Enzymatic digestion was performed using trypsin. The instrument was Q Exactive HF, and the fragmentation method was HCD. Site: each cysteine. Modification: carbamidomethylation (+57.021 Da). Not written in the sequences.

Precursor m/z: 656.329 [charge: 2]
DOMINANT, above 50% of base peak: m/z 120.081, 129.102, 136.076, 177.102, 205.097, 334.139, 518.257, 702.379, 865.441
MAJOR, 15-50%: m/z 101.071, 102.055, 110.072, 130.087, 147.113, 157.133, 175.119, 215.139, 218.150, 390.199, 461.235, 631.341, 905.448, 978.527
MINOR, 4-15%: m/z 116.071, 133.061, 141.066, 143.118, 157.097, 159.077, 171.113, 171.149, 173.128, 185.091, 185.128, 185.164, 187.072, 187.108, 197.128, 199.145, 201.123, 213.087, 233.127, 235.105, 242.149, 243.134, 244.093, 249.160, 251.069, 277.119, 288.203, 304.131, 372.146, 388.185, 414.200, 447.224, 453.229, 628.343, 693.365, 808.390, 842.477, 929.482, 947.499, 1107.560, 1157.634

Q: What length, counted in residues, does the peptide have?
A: It has 13 residues.

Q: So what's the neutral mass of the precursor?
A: The value is 1310.643 Da, the product of (m/z − 1.00728) and 2.

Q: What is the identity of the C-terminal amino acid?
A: Lysine, K.

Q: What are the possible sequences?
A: GFEIYAIGAGDAK (0.90)

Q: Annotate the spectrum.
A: 205.097 = b_2; 177.102 = a_2; 865.441 = y_9; 518.257 = y_6; 334.139 = b_3; 129.102 = y_1-H2O; 120.081 = imm(F); 702.379 = y_8; 136.076 = imm(Y); 631.341 = y_7; 147.113 = y_1; 978.527 = y_10; 102.055 = imm(E); 218.150 = y_2; 157.133 = internal-AI-CO; 215.139 = internal-EI-CO; 390.199 = y_4; 130.087 = y_1-NH3; 461.235 = y_5; 187.072 = internal-DA; 185.128 = internal-AI; 201.123 = y_2-NH3; 159.077 = internal-DA-CO; 242.149 = internal-AIG; 1107.560 = y_11; 243.134 = internal-EI; 235.105 = internal-YA; 171.113 = internal-IG; 143.118 = internal-IG-CO; 447.224 = b_4; 244.093 = internal-AGD; 277.119 = internal-FE

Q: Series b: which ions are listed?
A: b2, b3 and b4.

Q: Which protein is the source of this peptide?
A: VWFA domain-containing protein (pdam_00004422, A0A3M6USS9, Pocillopora damicornis), residues 166 to 178; it is shared, with other genes numbering 1.

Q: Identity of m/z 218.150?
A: The peak at m/z 218.150 comes from y_2, that is, the last 2 residues (AK), charge 1+.

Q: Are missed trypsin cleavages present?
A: No missed sites.